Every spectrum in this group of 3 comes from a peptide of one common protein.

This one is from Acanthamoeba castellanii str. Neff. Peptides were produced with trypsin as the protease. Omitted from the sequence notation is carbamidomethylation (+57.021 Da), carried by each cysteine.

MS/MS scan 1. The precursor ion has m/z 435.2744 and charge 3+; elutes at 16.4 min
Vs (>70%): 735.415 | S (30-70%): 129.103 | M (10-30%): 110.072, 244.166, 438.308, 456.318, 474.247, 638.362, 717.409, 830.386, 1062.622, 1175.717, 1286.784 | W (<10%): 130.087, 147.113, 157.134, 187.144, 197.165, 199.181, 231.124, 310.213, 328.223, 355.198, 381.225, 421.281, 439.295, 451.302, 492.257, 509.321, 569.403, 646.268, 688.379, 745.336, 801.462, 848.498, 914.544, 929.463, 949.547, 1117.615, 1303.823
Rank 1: KLLTLPEKHPK
Estimated confidence: near certain, 99%
Identified fragments:
- y(1), 147.113
- y(2), 244.166
- y(3), 381.225
- y(4), 509.321
- y(5), 638.362
- y(6), 735.415
- y(7), 848.498
- y(8), 949.547
- y(9), 1062.622
- y(10), 1175.717
- b(4), 456.318
- b(5), 569.403
- y(1)-H2O, 129.103
- y(1)-NH3, 130.087
- y(6)-H2O, 717.409
- b(4)-H2O, 438.308
- b(4)-NH3, 439.295
- internal-LLT-H2O, 310.213
- internal-LLT, 328.223
- internal-PEK, 355.198
- internal-PEKH, 492.257
- imm(H), 110.072

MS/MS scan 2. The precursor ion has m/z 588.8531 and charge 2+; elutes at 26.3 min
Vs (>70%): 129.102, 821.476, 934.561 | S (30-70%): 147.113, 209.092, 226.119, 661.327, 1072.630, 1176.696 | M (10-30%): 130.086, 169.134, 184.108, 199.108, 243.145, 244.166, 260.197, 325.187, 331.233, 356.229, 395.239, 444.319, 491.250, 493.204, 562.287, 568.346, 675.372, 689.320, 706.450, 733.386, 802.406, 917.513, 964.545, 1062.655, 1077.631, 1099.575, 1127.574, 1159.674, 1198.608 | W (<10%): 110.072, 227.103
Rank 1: NKLDYVLALK
Estimated confidence: near certain, 99%
Identified fragments:
- y(1), 147.113
- y(2), 260.197
- y(3), 331.233
- y(4), 444.319
- y(6), 706.450
- y(7), 821.476
- y(8), 934.561
- y(9), 1062.655
- b(2), 243.145
- b(3), 356.229
- b(6), 733.386
- b(8), 917.513
- y(1)-H2O, 129.102
- y(1)-NH3, 130.086
- b(2)-NH3, 226.119
- parent, 1176.696
- internal-LDYV, 491.250

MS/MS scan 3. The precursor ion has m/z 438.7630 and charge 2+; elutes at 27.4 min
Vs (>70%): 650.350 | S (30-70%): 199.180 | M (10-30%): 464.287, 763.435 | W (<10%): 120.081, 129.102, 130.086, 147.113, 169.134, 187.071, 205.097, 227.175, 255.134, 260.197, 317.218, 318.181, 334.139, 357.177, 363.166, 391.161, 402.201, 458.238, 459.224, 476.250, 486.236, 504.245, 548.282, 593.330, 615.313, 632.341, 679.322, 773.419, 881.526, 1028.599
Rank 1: LIGEFGLK
Estimated confidence: near certain, 99%
Identified fragments:
- y(1), 147.113
- y(2), 260.197
- y(3), 317.218
- y(4), 464.287
- y(5), 593.330
- y(6), 650.350
- y(7), 763.435
- b(2), 227.175
- y(1)-H2O, 129.102
- y(1)-NH3, 130.086
- y(6)-H2O, 632.341
- a(2), 199.180
- internal-GE, 187.071
- internal-FG, 205.097
- internal-FGL, 318.181
- internal-GEF, 334.139
- internal-GEFG, 391.161
- imm(F), 120.081

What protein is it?
Ribosomal protein S4, putative (ACA1_365780, L8GLU0).

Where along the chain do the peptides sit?
LIGEFGLK (22-29), KLLTLPEKHPK (50-60), NKLDYVLALK (83-92).

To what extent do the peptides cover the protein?
A total of 29 of 188 residues (15%).